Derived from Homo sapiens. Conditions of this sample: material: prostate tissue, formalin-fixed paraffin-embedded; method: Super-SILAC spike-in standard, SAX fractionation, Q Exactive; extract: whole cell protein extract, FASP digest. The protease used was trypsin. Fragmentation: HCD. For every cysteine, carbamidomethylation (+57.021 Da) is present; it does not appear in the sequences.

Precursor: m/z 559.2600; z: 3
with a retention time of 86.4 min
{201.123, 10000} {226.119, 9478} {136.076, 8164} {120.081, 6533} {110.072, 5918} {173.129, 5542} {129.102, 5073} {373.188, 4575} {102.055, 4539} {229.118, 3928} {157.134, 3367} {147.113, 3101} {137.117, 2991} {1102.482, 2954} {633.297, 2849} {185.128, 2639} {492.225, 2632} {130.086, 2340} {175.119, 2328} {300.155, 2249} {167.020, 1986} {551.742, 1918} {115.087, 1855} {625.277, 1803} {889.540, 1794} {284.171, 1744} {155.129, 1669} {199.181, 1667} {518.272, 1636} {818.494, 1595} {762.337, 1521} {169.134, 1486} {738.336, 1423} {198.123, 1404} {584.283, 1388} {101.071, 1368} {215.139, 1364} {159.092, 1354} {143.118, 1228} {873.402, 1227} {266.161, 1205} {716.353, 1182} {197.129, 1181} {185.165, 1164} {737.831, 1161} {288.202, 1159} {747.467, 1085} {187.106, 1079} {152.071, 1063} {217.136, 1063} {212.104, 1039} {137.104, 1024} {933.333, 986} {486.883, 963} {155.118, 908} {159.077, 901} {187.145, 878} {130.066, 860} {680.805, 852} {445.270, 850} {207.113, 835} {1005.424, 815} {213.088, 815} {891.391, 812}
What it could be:
* LSPQFPNEEDSFHK as its M+1 isotope - likely
* LSPQ(deam)FPNEEDSFHK - unlikely
From protein: Translation initiation factor eIF2B subunit beta (EIF2B2, P49770)
Protein's organism: Homo sapiens
Fragment ions for the first candidate: Imm-Q 101.07; Imm-E 102.06; Imm-H 110.07; Imm-F 120.08; y1-H2O 129.10; y1-NH3 130.09; y1 147.11; a2 173.13; b2 201.12; y2-H2O 266.16; y2 284.17; PQF internal 373.19; y12+++ 492.23; y4 518.27; y9++ 551.74; PQFPN internal 584.28; y10++ 625.28; y5 633.30; y12++ 737.83; y12++ isotope 738.34; y6 762.34; y7 891.39; y8 1005.42; y9 1102.48